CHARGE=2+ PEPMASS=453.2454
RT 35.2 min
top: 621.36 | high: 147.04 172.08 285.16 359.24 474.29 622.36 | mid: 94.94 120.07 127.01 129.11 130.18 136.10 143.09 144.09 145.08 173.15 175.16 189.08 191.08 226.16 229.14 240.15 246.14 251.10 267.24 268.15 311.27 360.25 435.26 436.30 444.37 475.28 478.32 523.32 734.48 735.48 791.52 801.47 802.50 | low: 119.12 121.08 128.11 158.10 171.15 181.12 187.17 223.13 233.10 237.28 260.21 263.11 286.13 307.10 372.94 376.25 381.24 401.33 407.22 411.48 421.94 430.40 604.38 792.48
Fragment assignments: 175.16 -> y1 | 246.14 -> y2 | 359.24 -> y3 | 474.29 -> y4 | 621.36 -> y5 | 734.48 -> y6 | 791.52 -> y7 | 172.08 -> b2 | 285.16 -> b3 | 158.10 -> y1-NH3 | 604.38 -> y5-NH3 | 267.24 -> b3-H2O | 268.15 -> b3-NH3 | 144.09 -> a2 | 444.37 -> prec-H2O++ | 120.07 -> immonium F | 360.25 -> y3 iso1 | 475.28 -> y4 iso1 | 622.36 -> y5 iso1 | 735.48 -> y6 iso1 | 792.48 -> y7 iso1
Candidate: NGLFDIAR
ID confidence: very high, 99%
Elemental formula: C40H64N12O12; Theoretical neutral mass: 904.4767 Da; Explained intensity: 59%; Bond coverage: 7 of 7; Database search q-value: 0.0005; From protein: Extracellular solute-binding protein family 5 (Ccel_0044, B8I3V5); Protein positions: 430-437; Taxon: Ruminiclostridium cellulolyticum; Residues whose order the peaks leave open: none

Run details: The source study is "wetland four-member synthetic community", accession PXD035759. Cell pellets lysed in SDS/DTT buffer at 60 °C, TCA/acetone precipitation, filter-aided sample preparation with Trypsin/LysC digestion; 2D-LC-MS/MS, label-free, on an Orbitrap instrument. The protease used was trypsin. Mass spectrometer LTQ Orbitrap Elite, fragmentation HCD. Fragment masses are of low resolution, good to about 0.5 m/z.